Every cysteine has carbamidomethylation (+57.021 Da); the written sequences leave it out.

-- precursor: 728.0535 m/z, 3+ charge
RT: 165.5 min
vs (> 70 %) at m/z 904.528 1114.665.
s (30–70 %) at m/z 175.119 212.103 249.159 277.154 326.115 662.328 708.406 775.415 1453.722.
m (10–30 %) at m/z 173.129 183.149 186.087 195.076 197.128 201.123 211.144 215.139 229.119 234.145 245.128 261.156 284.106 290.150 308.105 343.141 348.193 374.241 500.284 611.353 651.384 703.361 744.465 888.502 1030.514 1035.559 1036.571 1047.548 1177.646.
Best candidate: ANSLLSTLATYGSNLNQTVSK
How sure: 60%
Observed mass: 2181.139 Da
Explained peaks: 186.087 [b2], 234.145 [y2], 245.128 [a3], 1030.514 [y10-NH3], 1047.548 [y10]
Further peaks fit a co-eluting peptide: YLAAFLLCQLGGK (2+, m/z 727.40): 261.156 [y3], 277.154 [b2], 348.193 [b3], 374.241 [y4], 662.328 [y6], 775.415 [y7], 888.502 [y8], 1035.559 [y9], 1177.646 [y11]

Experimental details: Sample species: Schistosoma mansoni. Conditions of this sample: material: male posterior third (back end); time: adult, 45 days after mouse infection; sex: male. The protease used was trypsin.